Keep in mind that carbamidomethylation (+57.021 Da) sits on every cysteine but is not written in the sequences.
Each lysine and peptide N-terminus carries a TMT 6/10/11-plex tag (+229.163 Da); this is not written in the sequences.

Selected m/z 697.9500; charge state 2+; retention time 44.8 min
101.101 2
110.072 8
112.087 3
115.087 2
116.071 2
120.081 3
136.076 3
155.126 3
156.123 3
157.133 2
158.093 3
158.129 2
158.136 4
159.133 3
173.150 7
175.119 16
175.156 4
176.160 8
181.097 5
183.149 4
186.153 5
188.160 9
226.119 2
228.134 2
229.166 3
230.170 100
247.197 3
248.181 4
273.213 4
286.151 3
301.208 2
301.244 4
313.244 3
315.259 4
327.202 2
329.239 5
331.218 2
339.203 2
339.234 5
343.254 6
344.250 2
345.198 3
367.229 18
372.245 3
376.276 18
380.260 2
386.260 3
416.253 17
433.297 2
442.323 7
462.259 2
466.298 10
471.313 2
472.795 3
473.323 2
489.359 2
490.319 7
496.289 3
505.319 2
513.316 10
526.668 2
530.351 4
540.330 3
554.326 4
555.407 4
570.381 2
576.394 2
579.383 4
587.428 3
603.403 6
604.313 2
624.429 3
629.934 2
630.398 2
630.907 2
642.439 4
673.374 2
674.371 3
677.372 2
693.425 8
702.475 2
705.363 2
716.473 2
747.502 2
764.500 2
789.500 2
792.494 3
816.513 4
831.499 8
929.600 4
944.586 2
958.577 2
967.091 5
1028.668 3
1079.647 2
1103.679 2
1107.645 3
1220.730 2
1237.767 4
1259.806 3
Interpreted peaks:
ion	m/z
y(1) +K	376.276
y(2) +N	490.319
y(3) +L	603.403
y(4) +V	702.475
y(5) +N	816.513
y(6) +L	929.600
y(7) +V	1028.668
b(1) +H	367.229
b(2) +V	466.298
b(3) +L	579.383
b(4) +N	693.425
b(5) +V	792.494
a(1)	339.234
a(5)	764.500
internal VLN	327.202
imm H	110.072
tag ion	230.170
Possible sequences:
1. HVLNVLNK [near certain]
Mods: only the fixed ones; Molecular formula: C58[13C]8H113N15[15N]2O15; Calculated monoisotopic mass: 1393.8811 Da; Cleavages seen: 7 of 7
Further peaks fit a co-eluting peptide: KEDLYLKPIQR, 3+, precursor 697.44. Ions: y(1) 175.119, y(4) 513.316, b(2) 716.473, b(3) 831.499, b(4) 944.586, b(5) 1107.645, b(6) 1220.730, y(8) 1259.806

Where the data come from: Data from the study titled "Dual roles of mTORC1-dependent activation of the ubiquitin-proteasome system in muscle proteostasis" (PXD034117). The analysed material came from Mus musculus. Digestion was done with trypsin. The mass spectrometer used for acquisition was Q Exactive HF.